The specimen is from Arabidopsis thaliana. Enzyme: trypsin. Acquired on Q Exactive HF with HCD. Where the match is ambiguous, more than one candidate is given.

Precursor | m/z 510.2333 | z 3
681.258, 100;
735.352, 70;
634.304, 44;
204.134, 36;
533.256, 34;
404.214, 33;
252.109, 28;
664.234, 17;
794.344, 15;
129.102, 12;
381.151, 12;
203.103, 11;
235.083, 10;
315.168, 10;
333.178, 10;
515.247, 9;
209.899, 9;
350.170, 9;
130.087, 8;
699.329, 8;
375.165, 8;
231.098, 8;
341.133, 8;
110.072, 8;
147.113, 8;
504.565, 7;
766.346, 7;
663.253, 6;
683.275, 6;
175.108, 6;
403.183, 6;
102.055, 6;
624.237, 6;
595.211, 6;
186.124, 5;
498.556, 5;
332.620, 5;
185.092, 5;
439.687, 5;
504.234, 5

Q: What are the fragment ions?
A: 147.113 [y1]; 204.134 [y2]; 333.178 [y3]; 404.214 [y4]; 533.256 [y5]; 634.304 [y6]; 735.352 [y7]; 252.109 [b2]; 381.151 [b3]; 624.237 [b5]; 681.258 [b6]; 341.133 [b6^2]; 794.344 [b7]; 129.102 [y1-H2O]; 130.087 [y1-NH3]; 186.124 [y2-H2O]; 315.168 [y3-H2O]; 515.247 [y5-H2O]; 235.083 [b2-NH3]; 663.253 [b6-H2O]; 664.234 [b6-NH3]; 332.620 [b6-NH3^2]; 439.687 [b8-NH3^2]; 683.275 [b13-NH3^2]; 766.346 [a7]; 504.234 [p-H2O^3]; 175.108 [int. TT-CO]; 185.092 [int. TT-H2O]; 203.103 [int. TT]; 231.098 [int. TE]; 403.183 [int. TTEA]; 102.055 [imm. E]; 110.072 [imm. H]; 504.565 [p-H2O^3 iso1]

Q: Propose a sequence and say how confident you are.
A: {"NHEENGLTTEAEGK": "high"}

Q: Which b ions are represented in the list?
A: b2, b3, b5, b6 and b7.